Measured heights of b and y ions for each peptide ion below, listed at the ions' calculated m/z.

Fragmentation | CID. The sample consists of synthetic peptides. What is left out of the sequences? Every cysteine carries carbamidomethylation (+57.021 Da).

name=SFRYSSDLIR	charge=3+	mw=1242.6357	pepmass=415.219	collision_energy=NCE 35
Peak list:
144.605, 20 "y2++"; 175.119, 170 "y1+"; 196.108, 20 "b3++"; 201.147, 200 "y3++"; 235.108, 170 "b2+"; 258.661, 160 "y4++"; 277.640, 60 "b4++"; 288.203, 999 "y2+"; 302.177, 250 "y5++"; 321.156, 310 "b5++"
345.693, 50 "y6++"; 364.672, 290 "b6++"; 391.209, 130 "b3+"; 401.287, 899 "y3+"; 422.185, 300 "b7++"; 427.224, 30 "y7++"; 478.727, 280 "b8++"; 505.275, 999 "y8++"; 516.314, 899 "y4+"; 535.269, 40 "b9++"
554.272, 130 "b4+"; 578.809, 180 "y9++"; 603.346, 490 "y5+"; 641.304, 270 "b5+"; 690.378, 50 "y6+"; 728.336, 140 "b6+"; 843.363, 160 "b7+"; 956.447, 20 "b8+"

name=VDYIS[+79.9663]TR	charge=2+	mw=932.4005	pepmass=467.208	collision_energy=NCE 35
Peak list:
175.119, 30 "y1+"; 215.103, 529 "b2+"; 276.167, 90 "y2+"; 360.160, 310 "y5++"; 378.166, 290 "b3+"; 417.673, 130 "y6++"; 443.165, 470 "y3+"; 491.250, 100 "b4+"; 556.249, 270 "y4+"; 719.312, 999 "y5+"
834.339, 150 "y6+"

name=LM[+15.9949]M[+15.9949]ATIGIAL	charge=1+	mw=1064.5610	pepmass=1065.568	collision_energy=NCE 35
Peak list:
408.162, 29 "b3+"; 479.199, 44 "b4+"; 580.247, 73 "b5+"; 587.376, 29 "y6+"; 658.413, 15 "y7+"; 693.331, 382 "b6+"; 750.352, 147 "b7+"; 805.449, 44 "y8+"; 863.437, 999 "b8+"; 934.474, 808 "b9+"

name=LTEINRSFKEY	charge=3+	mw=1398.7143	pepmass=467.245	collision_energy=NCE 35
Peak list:
182.081, 30 "y1+"; 215.139, 80 "b2+"; 293.647, 10 "y4++"; 457.266, 20 "b4+"; 472.235, 10 "y7++"; 528.777, 80 "y8++"; 593.299, 999 "y9++"; 609.828, 20 "b10++"; 643.822, 230 "y10++"

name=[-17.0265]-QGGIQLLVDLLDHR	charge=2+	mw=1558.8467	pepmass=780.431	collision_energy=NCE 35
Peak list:
312.178, 360 "y2+"; 339.166, 170 "b4+"; 427.205, 80 "y3+"; 467.225, 280 "b5+"; 490.780, 40 "y8++"; 540.289, 120 "y4+"; 547.322, 70 "y9++"; 580.309, 999 "b6+"; 611.351, 80 "y10++"; 653.373, 270 "y5+"
667.893, 400 "y11++"; 693.393, 420 "b7+"; 696.404, 50 "y12++"; 768.400, 430 "y6+"; 792.461, 170 "b8+"; 867.468, 519 "y7+"; 907.488, 50 "b9+"; 980.552, 639 "y8+"; 1020.572, 100 "b10+"; 1093.636, 190 "y9+"
1133.656, 50 "b11+"; 1221.695, 30 "y10+"; 1385.742, 30 "b13+"

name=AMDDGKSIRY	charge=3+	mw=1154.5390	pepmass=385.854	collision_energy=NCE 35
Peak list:
203.085, 70 "b2+"; 362.211, 210 "y6++"; 419.725, 30 "y7++"; 433.139, 40 "b4+"; 477.238, 999 "y8++"; 538.298, 20 "y4+"; 542.758, 220 "y9++"

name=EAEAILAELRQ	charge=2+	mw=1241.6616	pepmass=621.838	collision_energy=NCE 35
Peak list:
201.087, 30 "b2+"; 303.178, 160 "y2+"; 330.130, 20 "b3+"; 365.216, 10 "y6++"; 401.167, 80 "b4+"; 416.262, 280 "y3+"; 457.277, 10 "y8++"; 514.251, 230 "b5+"; 521.798, 20 "y9++"; 545.304, 310 "y4+"
548.803, 460 "b10++"; 557.317, 50 "y10++"; 616.341, 120 "y5+"; 627.335, 30 "b6+"; 698.372, 150 "b7+"; 729.425, 579 "y6+"; 827.415, 130 "b8+"; 842.509, 110 "y7+"; 913.547, 60 "y8+"; 940.499, 170 "b9+"
1042.589, 20 "y9+"; 1096.600, 999 "b10+"

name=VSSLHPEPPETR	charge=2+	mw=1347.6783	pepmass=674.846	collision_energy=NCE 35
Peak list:
276.167, 110 "y2+"; 364.682, 20 "y6++"; 413.209, 20 "y7++"; 472.745, 40 "b9++"; 481.738, 110 "y8++"; 502.262, 20 "y4+"; 524.283, 390 "b5+"; 581.796, 50 "y10++"; 599.315, 350 "y5+"; 621.336, 20 "b6+"
625.312, 40 "y11++"; 728.357, 30 "y6+"; 750.378, 140 "b7+"; 825.410, 999 "y7+"; 962.469, 90 "y8+"; 1073.526, 160 "b10+"

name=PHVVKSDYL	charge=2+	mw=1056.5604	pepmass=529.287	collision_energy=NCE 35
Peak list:
217.132, 10 "b4++"; 235.119, 809 "b2+"; 295.165, 90 "y2+"; 313.163, 20 "y5++"; 334.187, 150 "b3+"; 362.697, 20 "y6++"; 382.208, 50 "b7++"; 412.232, 20 "y7++"; 433.256, 150 "b4+"; 463.740, 350 "b8++"
480.761, 949 "y8++"; 497.224, 50 "y4+"; 561.351, 50 "b5+"; 625.319, 130 "y5+"; 648.383, 30 "b6+"; 724.388, 460 "y6+"; 763.410, 120 "b7+"; 823.456, 999 "y7+"; 926.473, 50 "b8+"; 960.515, 30 "y8+"

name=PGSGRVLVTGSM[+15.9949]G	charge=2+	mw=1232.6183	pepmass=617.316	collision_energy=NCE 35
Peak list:
223.075, 100 "y2+"; 310.107, 80 "y3+"; 367.128, 130 "y4+"; 434.256, 30 "b9++"; 455.236, 90 "b5+"; 462.767, 40 "b10++"; 468.176, 649 "y5+"; 506.283, 50 "b11++"; 540.279, 70 "y11++"; 554.305, 100 "b6+"
567.244, 300 "y6+"; 568.790, 220 "y12++"; 579.800, 599 "b12++"; 667.389, 340 "b7+"; 680.328, 70 "y7+"; 766.457, 999 "b8+"; 779.397, 90 "y8+"; 867.505, 350 "b9+"; 924.526, 130 "b10+"; 935.498, 20 "y9+"
992.519, 40 "y10+"; 1011.558, 180 "b11+"; 1079.551, 50 "y11+"; 1136.573, 30 "y12+"

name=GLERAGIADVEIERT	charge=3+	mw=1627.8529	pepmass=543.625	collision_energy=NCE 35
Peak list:
259.650, 20 "y4++"; 276.167, 100 "y2+"; 324.172, 40 "y5++"; 349.203, 30 "b7++"; 373.706, 80 "y6++"; 384.722, 80 "b8++"; 405.209, 290 "y3+"; 431.219, 40 "y7++"; 442.235, 150 "b9++"; 456.257, 40 "b4+"
466.738, 50 "y8++"; 491.769, 999 "b10++"; 518.293, 410 "y4+"; 523.280, 20 "y9++"; 527.294, 20 "b5+"; 556.291, 340 "b11++"; 584.315, 20 "b6+"; 612.833, 260 "b12++"; 647.336, 609 "y5+"; 665.360, 10 "y12++"
677.354, 200 "b13++"; 697.399, 100 "b7+"; 729.881, 130 "y13++"; 746.404, 70 "y6+"; 755.405, 779 "b14++"; 768.436, 80 "b8+"; 861.431, 70 "y7+"; 883.463, 120 "b9+"; 932.468, 10 "y8+"; 982.532, 70 "b10+"
1111.574, 30 "b11+"

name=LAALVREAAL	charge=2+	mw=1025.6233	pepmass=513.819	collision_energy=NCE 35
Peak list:
185.128, 120 "b2+"; 203.139, 170 "y2+"; 256.166, 150 "b3+"; 312.713, 10 "b6++"; 329.698, 10 "y6++"; 369.250, 140 "b4+"; 377.235, 20 "b7++"; 386.240, 10 "y7++"; 403.219, 60 "y4+"; 412.753, 290 "b8++"
421.758, 90 "y8++"; 448.272, 999 "b9++"; 457.277, 100 "y9++"; 468.318, 150 "b5+"; 559.320, 260 "y5+"; 624.419, 60 "b6+"; 658.388, 400 "y6+"; 753.462, 50 "b7+"; 771.472, 150 "y7+"; 824.499, 529 "b8+"
842.509, 330 "y8+"; 895.536, 410 "b9+"; 913.547, 40 "y9+"

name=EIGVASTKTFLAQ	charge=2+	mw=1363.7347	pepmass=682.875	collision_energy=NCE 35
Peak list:
218.114, 55 "y2+"; 243.134, 55 "b2+"; 300.155, 37 "b3+"; 331.198, 37 "y3+"; 354.208, 55 "y6++"; 399.224, 185 "b4+"; 444.245, 37 "b9++"; 448.248, 19 "y8++"; 470.261, 204 "b5+"; 478.266, 74 "y4+"
483.766, 37 "y9++"; 517.779, 130 "b10++"; 533.301, 92 "y10++"; 557.293, 92 "b6+"; 561.811, 130 "y11++"; 574.322, 204 "b11++"; 579.314, 92 "y5+"; 609.840, 999 "b12++"; 618.353, 222 "y12++"; 658.341, 130 "b7+"
707.409, 92 "y6+"; 786.436, 111 "b8+"; 808.456, 185 "y7+"; 887.483, 111 "b9+"; 895.488, 333 "y8+"; 966.525, 481 "y9+"; 1034.552, 148 "b10+"; 1122.615, 148 "y11+"; 1147.636, 351 "b11+"; 1218.673, 574 "b12+"
1235.699, 55 "y12+"